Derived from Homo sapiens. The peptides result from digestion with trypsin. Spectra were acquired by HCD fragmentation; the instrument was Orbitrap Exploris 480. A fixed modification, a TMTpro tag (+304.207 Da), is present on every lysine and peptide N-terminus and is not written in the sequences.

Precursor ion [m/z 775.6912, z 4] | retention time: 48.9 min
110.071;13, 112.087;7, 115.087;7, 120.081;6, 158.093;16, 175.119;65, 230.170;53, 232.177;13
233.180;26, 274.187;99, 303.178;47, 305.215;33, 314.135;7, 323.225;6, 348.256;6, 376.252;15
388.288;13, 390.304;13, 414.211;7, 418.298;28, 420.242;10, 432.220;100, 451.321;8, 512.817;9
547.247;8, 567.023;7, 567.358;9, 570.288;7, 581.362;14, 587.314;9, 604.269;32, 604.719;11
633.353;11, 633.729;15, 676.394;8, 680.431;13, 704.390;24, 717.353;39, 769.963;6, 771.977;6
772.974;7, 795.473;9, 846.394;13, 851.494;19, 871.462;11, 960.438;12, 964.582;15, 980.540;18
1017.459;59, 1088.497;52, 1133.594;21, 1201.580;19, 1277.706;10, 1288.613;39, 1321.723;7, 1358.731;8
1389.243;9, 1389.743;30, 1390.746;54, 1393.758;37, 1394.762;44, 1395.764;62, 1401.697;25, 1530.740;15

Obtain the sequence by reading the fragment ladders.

For precursor m/z 775.6912 and charge 4+: neutral mass 3098.736 Da.

The y-ion series, read from the C-terminus, with a start of 19.018 (water plus a proton):
y1 175.119: +156.101 = R
y ion 303.178: +128.059 = perhaps Q, or A + G (order unknown)
y ion 432.220: +129.042 = E
y ion 547.247: +115.027 = D
y ion 604.269: +57.022 = G
y ion 717.353: +113.084 = L/I
y ion 846.394: +129.041 = E
y ion 960.438: +114.044 = N
y ion 1017.459: +57.021 = G
y ion 1088.497: +71.038 = A
y ion 1201.580: +113.083 = L/I
y ion 1288.613: +87.033 = S
y ion 1401.697: +113.084 = L/I
y ion 1530.740: +129.043 = E
What remains between the final y ion and the whole peptide (MH+)? 1569.00 = a gap (residues unknown)

Putting the steps together: {1569.00}ELSLAGNELGDE{128.059}R. This is not a full sequence. Each L may be isoleucine.

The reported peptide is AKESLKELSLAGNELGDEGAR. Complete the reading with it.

The gap of 1569.00 is (tmtpro)-AK(tmtpro)ESLK(tmtpro), calculated 1569.007.
The gap of 128.059 is GA, calculated 128.059.
Calculated mass 3098.739 Da; observed 3098.736 Da.

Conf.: 99%
Marked peaks: 175.119 y_1; 303.178 y_3; 432.220 y_4; 547.247 y_5; 604.269 y_6; 717.353 y_7; 846.394 y_8; 960.438 y_9; 1017.459 y_10; 1088.497 y_11; 1201.580 y_12; 1288.613 y_13; 1401.697 y_14; 1530.740 y_15; 376.252 b_1; 512.817 b_4++; 567.023 b_7+++; 604.719 b_8+++; 633.729 b_9+++; 158.093 y_1-NH3; 414.211 y_4-H2O; 348.256 a_1; 112.087 Imm-R-NH3; 305.215 tag ion; 567.358 b_7+++ isotope